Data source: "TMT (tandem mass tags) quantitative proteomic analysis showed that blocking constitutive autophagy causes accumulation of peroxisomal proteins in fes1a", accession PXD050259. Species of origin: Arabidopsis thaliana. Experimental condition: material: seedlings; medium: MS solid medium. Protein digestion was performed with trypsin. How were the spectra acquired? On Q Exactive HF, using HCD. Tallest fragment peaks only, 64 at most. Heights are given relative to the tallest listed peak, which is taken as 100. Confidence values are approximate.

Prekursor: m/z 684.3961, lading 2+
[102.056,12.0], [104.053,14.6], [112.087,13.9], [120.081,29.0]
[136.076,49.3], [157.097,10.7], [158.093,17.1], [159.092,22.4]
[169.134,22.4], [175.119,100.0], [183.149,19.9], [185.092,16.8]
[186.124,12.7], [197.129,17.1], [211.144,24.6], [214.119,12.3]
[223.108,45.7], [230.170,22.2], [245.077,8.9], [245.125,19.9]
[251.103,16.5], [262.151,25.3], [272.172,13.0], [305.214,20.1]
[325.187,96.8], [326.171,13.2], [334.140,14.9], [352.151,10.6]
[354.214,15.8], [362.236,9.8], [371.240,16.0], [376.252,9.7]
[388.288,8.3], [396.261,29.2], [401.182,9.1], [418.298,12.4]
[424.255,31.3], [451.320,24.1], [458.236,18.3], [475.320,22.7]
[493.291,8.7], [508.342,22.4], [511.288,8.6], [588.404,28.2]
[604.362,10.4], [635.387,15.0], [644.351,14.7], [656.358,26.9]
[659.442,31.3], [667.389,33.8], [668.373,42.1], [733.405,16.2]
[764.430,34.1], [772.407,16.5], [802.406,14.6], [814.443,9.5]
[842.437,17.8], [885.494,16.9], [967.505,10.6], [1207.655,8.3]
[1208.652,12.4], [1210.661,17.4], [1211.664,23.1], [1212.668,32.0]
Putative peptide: (+304.21)-AIDEYAILR
Assignment confidence: almost certain, 98%
Mods: a TMTpro tag on the N-terminus
Elemental formula: C56[13C]7H103N13[15N]2O18
Precursor mass error: -0.3 ppm
Share of listed intensity explained: 22%
Bonds covered: 5 of 8
Observed mass: 1366.778 Da
Annotated peaks:
| m/z | ion |
|---|---|
| 175.119 | y_1 |
| 635.387 | y_5 |
| 764.430 | y_6 |
| 376.252 | b_1 |
| 604.362 | b_3 |
| 733.405 | b_4 |
| 967.505 | b_6 |
| 158.093 | y_1-NH3 |
| 102.056 | imm(E) |
| 112.087 | imm(R-NH3) |
| 136.076 | imm(Y) |
| 305.214 | intact tag |